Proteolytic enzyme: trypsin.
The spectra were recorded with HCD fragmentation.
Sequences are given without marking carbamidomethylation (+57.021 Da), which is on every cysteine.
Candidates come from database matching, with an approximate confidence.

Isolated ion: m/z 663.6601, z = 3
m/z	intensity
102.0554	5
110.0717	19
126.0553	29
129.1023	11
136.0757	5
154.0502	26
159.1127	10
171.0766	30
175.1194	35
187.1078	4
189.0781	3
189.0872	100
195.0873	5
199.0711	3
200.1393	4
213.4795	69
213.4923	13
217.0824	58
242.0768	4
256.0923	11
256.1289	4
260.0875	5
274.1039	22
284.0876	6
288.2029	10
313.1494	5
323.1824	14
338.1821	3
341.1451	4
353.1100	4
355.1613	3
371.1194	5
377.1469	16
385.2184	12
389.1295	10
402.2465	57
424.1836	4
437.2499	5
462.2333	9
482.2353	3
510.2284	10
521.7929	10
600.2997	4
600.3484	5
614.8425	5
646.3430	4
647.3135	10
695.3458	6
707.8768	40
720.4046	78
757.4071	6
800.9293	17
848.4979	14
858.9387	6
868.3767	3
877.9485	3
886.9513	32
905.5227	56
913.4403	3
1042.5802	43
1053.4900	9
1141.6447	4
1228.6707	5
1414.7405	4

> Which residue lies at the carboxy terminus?
Arginine (R).

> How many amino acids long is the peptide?
It has 19 residues.

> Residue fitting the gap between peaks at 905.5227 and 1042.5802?
Delta = 137.0575; match: histidine (H) (residue mass 137.0589).

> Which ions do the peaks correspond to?
Imm-E: 102.0554
Imm-H: 110.0717
Imm-Y: 136.0757
internal SV-CO: 159.1127
y1: 175.1194
internal SV: 187.1078
a2: 189.0872
internal HG: 195.0873
b2-H2O: 199.0711
b2: 217.0824
internal GDS-H2O: 242.0768
b3-H2O: 256.0923
internal GDS: 260.0875
b3: 274.1039
internal HGK: 323.1824
y2: 338.1821
b4-H2O: 371.1194
b4: 389.1295
y3: 437.2499
y9++: 521.7929
y11++: 614.8425
y13++: 707.8768
y6: 720.4046
y14++: 757.4071
y15++: 800.9293
y7: 848.4979
y17-H2O++: 877.9485
y17++: 886.9513
y8: 905.5227
y9: 1042.5802
y10: 1141.6447
y11: 1228.6707
y13: 1414.7405

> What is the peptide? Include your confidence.
#1 SEGDSVGESVHGKPSVVYR (0.99)

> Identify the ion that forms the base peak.
You are looking at a2 at m/z 189.0872, which corresponds to the first 2 residues (SE), charge 1+, minus CO.

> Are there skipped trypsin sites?
The peptide contains none.

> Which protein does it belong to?
Protein RER1 (RER1, O15258, Homo sapiens), residues 2 to 20.